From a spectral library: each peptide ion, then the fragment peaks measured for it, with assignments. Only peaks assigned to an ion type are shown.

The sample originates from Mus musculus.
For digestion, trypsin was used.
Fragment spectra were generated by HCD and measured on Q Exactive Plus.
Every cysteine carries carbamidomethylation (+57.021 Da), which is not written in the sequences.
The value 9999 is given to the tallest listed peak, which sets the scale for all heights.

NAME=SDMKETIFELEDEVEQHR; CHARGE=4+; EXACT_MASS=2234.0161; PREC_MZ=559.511
|Peak m/z|INTENSITY|Annotation|
|:-:|:-:|:-:|
|175.071|1438|a2|
|175.119|6689|y1|
|187.144|1511|TI-CO internal|
|197.128|2267|TI-H2O internal|
|203.066|1741|b2|
|215.138|5961|TI internal|
|217.081|881|ED-CO internal|
|225.123|1555|EL-H2O internal|
|227.066|1274|ED-H2O internal|
|243.134|3235|EL internal|
|245.076|2773|ED internal|
|249.123|9428|FE-CO internal|
|260.142|1067|MK internal|
|277.117|6757|FE internal|
|312.177|3205|y2|
|358.162|1472|LED internal|
|362.205|1221|TIF internal|
|374.120|1131|EDE internal|
|390.196|870|y6-H2O^2|
|440.235|4787|y3|
|456.710|1466|y7^2|
|472.277|568|KETI internal|
|521.235|1756|y8^2|
|551.265|601|y4-H2O|
|569.277|9999|y4|
|573.233|1629|b5-H2O|
|577.775|2710|y9^2|
|591.242|1828|b5|
|651.320|564|y5-NH3|
|668.346|5605|y5|
|674.279|3254|b6-H2O|
|692.291|6850|b6|
|787.364|2131|b7-H2O|
|797.390|4099|y6|
|805.373|4531|b7|
|895.393|1223|y7-NH3|
|912.414|9442|y7|
|1023.448|958|y8-H2O|
|1041.457|6298|y8|
|1154.550|2282|y9|
Match confidence: 99%